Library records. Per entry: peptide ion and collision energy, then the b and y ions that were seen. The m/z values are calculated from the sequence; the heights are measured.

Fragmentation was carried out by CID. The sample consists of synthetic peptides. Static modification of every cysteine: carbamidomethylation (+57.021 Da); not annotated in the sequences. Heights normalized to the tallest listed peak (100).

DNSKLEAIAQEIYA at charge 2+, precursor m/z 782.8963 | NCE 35
230.077 1 b(2)
253.118 10 y(2)
317.109 1 b(3)
366.202 2 y(3)
436.230 1 b(8)^2
445.204 2 b(4)
471.748 1 b(9)^2
495.245 4 y(4)
535.777 1 b(10)^2
558.288 3 b(5)
600.299 25 b(11)^2
623.304 11 y(5)
656.841 29 b(12)^2
668.361 2 y(12)^2
687.331 15 b(6)
694.341 58 y(6)
725.383 2 y(13)^2
738.372 48 b(13)^2
758.368 16 b(7)
807.425 7 y(7)
871.452 100 b(8)
878.462 9 y(8)
942.489 21 b(9)
1007.504 3 y(9)
1070.548 12 b(10)
1120.589 2 y(10)
1199.590 14 b(11)
1248.683 1 y(11)
1312.674 34 b(12)
1335.715 1 y(12)

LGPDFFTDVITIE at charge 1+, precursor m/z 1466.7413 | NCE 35
475.276 1 y(4)
530.261 2 b(5)
574.345 1 y(5)
677.329 6 b(6)
689.372 2 y(6)
778.377 6 b(7)
790.419 5 y(7)
893.404 25 b(8)
937.488 3 y(8)
992.472 65 b(9)
1084.556 1 y(9)
1105.556 100 b(10)
1199.583 1 y(10)
1206.604 39 b(11)
1296.636 3 y(11)
1319.688 79 b(12)
1353.657 1 y(12)

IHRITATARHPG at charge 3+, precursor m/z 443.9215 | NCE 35
173.092 23 y(2)
204.129 2 b(3)^2
251.150 2 b(2)
260.671 1 b(4)^2
269.148 3 y(5)^2
310.151 2 y(3)
311.195 4 b(5)^2
319.672 11 y(6)^2
346.714 9 b(6)^2
355.191 7 y(7)^2
397.238 15 b(7)^2
407.251 13 b(3)
432.756 81 b(8)^2
466.252 7 y(4)
510.807 16 b(9)^2
520.335 1 b(4)
537.289 6 y(5)
540.307 9 y(10)^2
579.336 100 b(10)^2
608.837 20 y(11)^2
621.383 5 b(5)
638.337 5 y(6)
692.420 3 b(6)
793.468 1 b(7)
810.422 2 y(8)
864.505 1 b(8)
923.506 1 y(9)
1020.606 1 b(9)

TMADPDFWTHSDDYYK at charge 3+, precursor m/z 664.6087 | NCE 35
233.095 4 b(2)
237.123 1 y(3)^2
294.637 1 y(4)^2
304.133 1 b(3)
310.176 1 y(2)
352.150 1 y(5)^2
419.159 2 b(4)
464.196 1 y(7)^2
473.239 1 y(3)
514.720 1 y(8)^2
516.212 1 b(5)
588.266 1 y(4)
607.759 1 y(9)^2
631.239 3 b(6)
645.266 1 b(11)^2
681.293 2 y(10)^2
702.780 1 b(12)^2
703.293 1 y(5)
738.807 1 y(11)^2
760.293 1 b(13)^2
778.308 1 b(7)
787.333 27 y(12)^2
790.325 1 y(6)
841.825 1 b(14)^2
844.847 6 y(13)^2
880.365 100 y(14)^2
923.357 1 b(15)^2
927.384 1 y(7)
945.886 1 y(15)^2
964.387 1 b(8)
1028.432 1 y(8)
1065.435 1 b(9)
1214.511 1 y(9)
1289.526 1 b(11)
1361.580 1 y(10)
1476.607 1 y(11)
1573.659 1 y(12)